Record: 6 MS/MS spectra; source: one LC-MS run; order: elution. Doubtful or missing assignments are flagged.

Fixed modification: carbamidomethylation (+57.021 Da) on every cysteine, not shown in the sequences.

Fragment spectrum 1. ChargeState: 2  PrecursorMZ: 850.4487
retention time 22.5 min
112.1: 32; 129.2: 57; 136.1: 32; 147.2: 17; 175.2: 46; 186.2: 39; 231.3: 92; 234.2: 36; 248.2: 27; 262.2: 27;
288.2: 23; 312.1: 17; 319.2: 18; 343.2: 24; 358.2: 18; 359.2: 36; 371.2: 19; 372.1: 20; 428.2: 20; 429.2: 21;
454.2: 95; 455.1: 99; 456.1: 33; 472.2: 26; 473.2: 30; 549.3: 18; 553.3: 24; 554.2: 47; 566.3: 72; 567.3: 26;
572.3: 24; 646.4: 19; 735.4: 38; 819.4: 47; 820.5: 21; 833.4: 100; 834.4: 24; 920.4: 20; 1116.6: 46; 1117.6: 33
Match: NFGKHPVTPW[Trp->Kynurenin]GVQTK
Reliability: probable, 85%
Share of listed intensity explained: 31%
Measured neutral mass: 1698.883 Da
Ion assignments: y1-H2O (129.2), y1 (147.2), a2 (234.2), y2 (248.2), b2 (262.2), b3 (319.2), y3-H2O (358.2), b4-H2O (429.2), b5-H2O (566.3), y7 (819.4), y7+i (820.5), y8 (920.4), y10 (1116.6), y10+i (1117.6)

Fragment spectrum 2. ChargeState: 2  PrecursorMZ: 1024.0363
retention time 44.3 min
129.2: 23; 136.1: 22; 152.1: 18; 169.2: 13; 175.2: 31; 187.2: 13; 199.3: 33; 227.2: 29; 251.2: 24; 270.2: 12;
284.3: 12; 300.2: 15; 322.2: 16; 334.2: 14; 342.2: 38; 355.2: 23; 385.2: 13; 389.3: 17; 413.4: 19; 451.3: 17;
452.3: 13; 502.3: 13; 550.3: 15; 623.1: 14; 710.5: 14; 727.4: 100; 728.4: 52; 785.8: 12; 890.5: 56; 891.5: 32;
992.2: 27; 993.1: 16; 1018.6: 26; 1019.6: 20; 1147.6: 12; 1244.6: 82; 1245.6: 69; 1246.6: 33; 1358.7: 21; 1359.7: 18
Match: LLDAM[Oxidation]ENPEKYPQLTIR
Reliability: confident, 99%
Share of listed intensity explained: 71%
Measured neutral mass: 2046.058 Da
Specificity: one end was not made by the enzyme
Ion assignments: imm Y (136.1), y1 (175.2), a2 (199.3), b2 (227.2), y2-H2O (270.2), b3 (342.2), a4 (385.2), y3 (389.3), b4 (413.4), y4 (502.3), y10^2 (623.1), y6-NH3 (710.5), y6 (727.4), y6+i (728.4), y7 (890.5), y7+i (891.5), y8 (1018.6), y8+i (1019.6), y9 (1147.6), y10 (1244.6), y10+i (1245.6), y11 (1358.7), y11+i (1359.7)

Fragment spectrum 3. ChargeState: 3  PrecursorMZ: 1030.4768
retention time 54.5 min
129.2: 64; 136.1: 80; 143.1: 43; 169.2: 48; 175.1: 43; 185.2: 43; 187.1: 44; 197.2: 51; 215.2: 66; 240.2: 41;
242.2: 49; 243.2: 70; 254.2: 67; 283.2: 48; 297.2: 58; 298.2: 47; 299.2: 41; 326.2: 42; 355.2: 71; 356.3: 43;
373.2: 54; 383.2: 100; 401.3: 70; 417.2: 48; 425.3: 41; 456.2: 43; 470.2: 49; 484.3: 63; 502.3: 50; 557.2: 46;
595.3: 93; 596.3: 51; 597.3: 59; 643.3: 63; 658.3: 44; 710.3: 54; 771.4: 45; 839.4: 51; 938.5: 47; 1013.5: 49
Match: no confident match
Measured neutral mass: 3088.409 Da

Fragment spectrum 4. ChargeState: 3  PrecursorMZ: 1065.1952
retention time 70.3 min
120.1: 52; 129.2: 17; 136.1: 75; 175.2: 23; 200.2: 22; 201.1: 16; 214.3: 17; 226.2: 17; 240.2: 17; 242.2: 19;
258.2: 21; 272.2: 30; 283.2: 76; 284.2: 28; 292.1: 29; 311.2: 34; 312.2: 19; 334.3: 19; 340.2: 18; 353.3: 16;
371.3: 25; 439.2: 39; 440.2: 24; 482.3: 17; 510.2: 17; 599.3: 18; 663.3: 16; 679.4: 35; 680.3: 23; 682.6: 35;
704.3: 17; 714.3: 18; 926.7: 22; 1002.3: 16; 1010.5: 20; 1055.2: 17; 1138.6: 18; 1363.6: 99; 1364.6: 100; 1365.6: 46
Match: FYQASTSELYGLVQEIPQKETTPFYPR with an M+1 precursor
Reliability: unlikely, 30%
Other possibilities: FYQASTSELYGLVQEIPQ[Deamidated]KETTPFYPR - unlikely, 30%; FYQASTSELYGLVQ[Deamidated]EIPQKETTPFYPR - unlikely, 25%
Measured neutral mass: 3192.564 Da (M+1 peak)
Ion assignments for the first candidate: imm F (120.1), imm Y (136.1), y1 (175.2), y2 (272.2), a2 (283.2), y4^2 (292.1), b2 (311.2), y5^2 (340.2), b3 (439.2), a4 (482.3), b4 (510.2), y5 (679.4), y11^2 (682.6), y17^2 (1002.3), y8 (1010.5), y9 (1138.6), y11 (1363.6), y11+i (1364.6)

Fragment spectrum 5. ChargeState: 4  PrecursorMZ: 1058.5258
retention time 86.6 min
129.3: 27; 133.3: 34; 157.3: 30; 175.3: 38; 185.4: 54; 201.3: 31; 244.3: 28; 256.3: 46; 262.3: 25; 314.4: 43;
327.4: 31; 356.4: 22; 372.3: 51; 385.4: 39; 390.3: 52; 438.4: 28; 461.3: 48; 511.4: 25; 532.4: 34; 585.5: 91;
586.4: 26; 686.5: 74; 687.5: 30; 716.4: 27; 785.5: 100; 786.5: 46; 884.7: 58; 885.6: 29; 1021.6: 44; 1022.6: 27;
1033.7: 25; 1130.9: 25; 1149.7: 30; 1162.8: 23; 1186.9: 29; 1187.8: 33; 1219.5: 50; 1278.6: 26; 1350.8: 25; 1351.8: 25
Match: CTQAALALAELCYNTLLEEGEKAM[Oxidation]LAAEQHVVTPALER with an M+1 precursor
Reliability: possible, 60%
Other possibilities: CTQAALALAELCYN[Deamidated]TLLEEGEKAM[Oxidation]LAAEQHVVTPALER - unlikely, 30%
Either deamidation, or the instrument picked a heavier isotope.
Measured neutral mass: 4230.074 Da (M+1 peak)
Ion assignments for the first candidate: a1 (133.3), y1 (175.3), b2 (262.3), b3 (390.3), b4 (461.3), y9^2 (511.4), b5 (532.4), y5 (585.5), y5+i (586.4), y6 (686.5), y6+i (687.5), b7 (716.4), y7 (785.5), y7+i (786.5), y8 (884.7), y8+i (885.6), y9 (1021.6), y9+i (1022.6), y19^2 (1033.7), y10 (1149.7), y21^2 (1162.8), y22^2 (1219.5), y11 (1278.6), y37-H2O^3 or y37-NH3^3 (1351.8)

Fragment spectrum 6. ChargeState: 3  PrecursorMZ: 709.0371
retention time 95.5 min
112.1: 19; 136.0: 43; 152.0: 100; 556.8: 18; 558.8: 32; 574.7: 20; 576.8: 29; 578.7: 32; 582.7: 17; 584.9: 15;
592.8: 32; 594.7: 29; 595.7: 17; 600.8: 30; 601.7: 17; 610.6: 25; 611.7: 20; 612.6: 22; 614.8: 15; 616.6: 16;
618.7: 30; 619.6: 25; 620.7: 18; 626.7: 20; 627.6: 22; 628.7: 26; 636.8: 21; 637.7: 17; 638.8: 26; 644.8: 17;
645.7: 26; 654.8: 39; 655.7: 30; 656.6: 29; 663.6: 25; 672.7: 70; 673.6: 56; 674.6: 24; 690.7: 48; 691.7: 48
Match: unassigned
Measured neutral mass: 2124.089 Da

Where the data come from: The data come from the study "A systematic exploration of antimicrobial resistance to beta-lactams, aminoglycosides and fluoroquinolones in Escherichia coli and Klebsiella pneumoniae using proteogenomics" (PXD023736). Sample species: Escherichia coli. Conditions of this sample: material: cell pellet; medium: Mueller-Hinton II broth; time: overnight culture. Proteins were proteolysed with trypsin. The instrument in this experiment was Orbitrap Fusion Lumos; ions were fragmented by HCD. Fragments were measured at unit resolution, so match them within 0.5 m/z.